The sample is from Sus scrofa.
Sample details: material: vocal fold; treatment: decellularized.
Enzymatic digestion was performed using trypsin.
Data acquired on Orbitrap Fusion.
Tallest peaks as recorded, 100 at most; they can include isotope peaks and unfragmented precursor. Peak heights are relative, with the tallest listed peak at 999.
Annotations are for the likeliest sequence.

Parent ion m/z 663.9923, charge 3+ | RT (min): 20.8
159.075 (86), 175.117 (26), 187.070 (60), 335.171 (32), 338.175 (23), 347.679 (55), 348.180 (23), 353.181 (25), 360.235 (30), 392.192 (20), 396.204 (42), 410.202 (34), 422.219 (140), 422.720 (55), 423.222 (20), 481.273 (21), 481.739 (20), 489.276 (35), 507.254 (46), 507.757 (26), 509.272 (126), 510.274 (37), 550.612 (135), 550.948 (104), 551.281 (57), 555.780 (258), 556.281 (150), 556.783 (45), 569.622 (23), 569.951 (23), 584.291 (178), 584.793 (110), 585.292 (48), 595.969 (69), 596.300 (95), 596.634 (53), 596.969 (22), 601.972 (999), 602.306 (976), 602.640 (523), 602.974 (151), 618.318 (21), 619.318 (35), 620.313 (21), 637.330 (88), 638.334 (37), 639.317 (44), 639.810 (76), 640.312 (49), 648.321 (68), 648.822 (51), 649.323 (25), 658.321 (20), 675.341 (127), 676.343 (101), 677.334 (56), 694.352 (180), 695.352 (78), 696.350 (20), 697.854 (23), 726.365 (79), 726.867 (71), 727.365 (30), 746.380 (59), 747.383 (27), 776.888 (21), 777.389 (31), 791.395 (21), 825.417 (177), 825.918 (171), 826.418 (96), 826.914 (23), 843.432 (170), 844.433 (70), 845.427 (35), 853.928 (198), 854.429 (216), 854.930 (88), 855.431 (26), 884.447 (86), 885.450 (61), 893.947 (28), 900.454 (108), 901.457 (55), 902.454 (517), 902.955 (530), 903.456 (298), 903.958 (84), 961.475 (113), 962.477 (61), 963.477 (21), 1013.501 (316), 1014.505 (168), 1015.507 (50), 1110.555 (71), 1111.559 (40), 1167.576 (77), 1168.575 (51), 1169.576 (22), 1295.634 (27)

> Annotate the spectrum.
175.117 = y1+; 360.235 = y3+; 489.276 = y4+; 618.318 = y5+; 675.341 = y6+; 338.175 = y6++; 746.380 = y7+; 843.432 = y8+; 422.219 = y8++; 900.454 = y9+; 1013.501 = y10+; 507.254 = y10++; 1110.555 = y11+; 555.780 = y11++; 1167.576 = y12+; 584.291 = y12++; 1295.634 = y13+; 648.321 = y13++; 697.854 = y14++; 726.365 = y15++; 776.888 = y16++; 825.417 = y17++; 853.928 = y18++; 569.622 = y18+++; 902.454 = y19++; 601.972 = y19+++; 187.070 = b2+; 639.317 = y13-H2O++; 639.810 = y13-NH3++; 893.947 = y19-NH3++; 159.075 = a2+; 658.321 = precursor-NH3+++; 353.181 = int. PGPT; 410.202 = int. PGPTG; 509.272 = int. PGPTGV; 422.720 = y8++ isotope; 423.222 = y8++ 2nd isotope; 507.757 = y10++ isotope; 510.274 = int. PGPTGV isotope; 556.281 = y11++ isotope; 556.783 = y11++ 2nd isotope; 569.951 = y18+++ isotope; 584.793 = y12++ isotope; 585.292 = y12++ 2nd isotope; 602.306 = y19+++ isotope; 602.640 = y19+++ 2nd isotope; 602.974 = y19+++ 3rd isotope; 640.312 = y13-NH3++ isotope; 648.822 = y13++ isotope; 649.323 = y13++ 2nd isotope; 676.343 = y6+ isotope; 726.867 = y15++ isotope; 727.365 = y15++ 2nd isotope; 747.383 = y7+ isotope; 777.389 = y16++ isotope; 825.918 = y17++ isotope; 826.418 = y17++ 2nd isotope; 826.914 = y17++ 3rd isotope; 844.433 = y8+ isotope; 854.429 = y18++ isotope; 854.930 = y18++ 2nd isotope; 855.431 = y18++ 3rd isotope; 901.457 = y9+ isotope; 902.955 = y19++ isotope; 903.456 = y19++ 2nd isotope; 903.958 = y19++ 3rd isotope; 1014.505 = y10+ isotope; 1015.507 = y10+ 2nd isotope; 1111.559 = y11+ isotope; 1168.575 = y12+ isotope; 1169.576 = y12+ 2nd isotope

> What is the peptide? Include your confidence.
GEPGPTGVQGPP[Oxidation]GPAGEEGKR, 0.90